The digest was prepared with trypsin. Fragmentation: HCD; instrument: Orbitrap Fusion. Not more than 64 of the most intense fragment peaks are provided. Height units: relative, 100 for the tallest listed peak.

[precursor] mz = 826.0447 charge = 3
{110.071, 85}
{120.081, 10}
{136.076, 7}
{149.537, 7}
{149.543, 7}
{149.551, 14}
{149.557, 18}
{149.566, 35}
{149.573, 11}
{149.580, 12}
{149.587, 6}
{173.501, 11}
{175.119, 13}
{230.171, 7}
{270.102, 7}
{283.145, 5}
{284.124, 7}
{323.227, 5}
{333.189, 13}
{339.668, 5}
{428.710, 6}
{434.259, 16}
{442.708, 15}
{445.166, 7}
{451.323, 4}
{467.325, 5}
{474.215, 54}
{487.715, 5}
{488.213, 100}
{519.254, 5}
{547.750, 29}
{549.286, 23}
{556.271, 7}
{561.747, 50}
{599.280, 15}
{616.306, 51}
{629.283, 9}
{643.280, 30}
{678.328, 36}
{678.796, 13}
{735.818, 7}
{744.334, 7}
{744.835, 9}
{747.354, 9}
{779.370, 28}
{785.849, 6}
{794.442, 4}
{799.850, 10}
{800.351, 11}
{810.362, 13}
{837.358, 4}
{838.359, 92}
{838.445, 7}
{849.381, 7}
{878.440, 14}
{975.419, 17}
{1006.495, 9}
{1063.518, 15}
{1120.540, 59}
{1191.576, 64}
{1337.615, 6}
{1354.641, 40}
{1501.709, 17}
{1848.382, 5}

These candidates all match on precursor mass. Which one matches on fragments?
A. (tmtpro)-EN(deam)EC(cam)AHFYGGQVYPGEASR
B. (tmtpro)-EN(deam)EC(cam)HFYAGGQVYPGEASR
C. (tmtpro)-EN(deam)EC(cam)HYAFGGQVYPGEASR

Best fit: B

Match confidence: high
Fragment matches:
* 175.119 = y1
* 333.189 = y3
* 519.254 = y5
* 616.306 = y6
* 779.370 = y7
* 878.440 = y8
* 1006.495 = y9
* 1063.518 = y10
* 1120.540 = y11
* 1191.576 = y12
* 1354.641 = y13
* 1501.709 = y14
* 434.259 = b1
* 549.286 = b2
* 678.328 = b3
* 838.359 = b4
* 975.419 = b5
* 488.213 = b5++
* 561.747 = b6++
* 643.280 = b7++
* 678.796 = b8++
* 735.818 = b10++
* 799.850 = b11++
* 849.381 = b12++
* 599.280 = y6-NH3
* 1337.615 = y13-NH3
* 810.362 = a4
* 284.124 = internal PGE
* 445.166 = internal C(cam)HF
* 110.071 = imm. H
* 120.081 = imm. F
* 136.076 = imm. Y
* 800.351 = b11++ 13C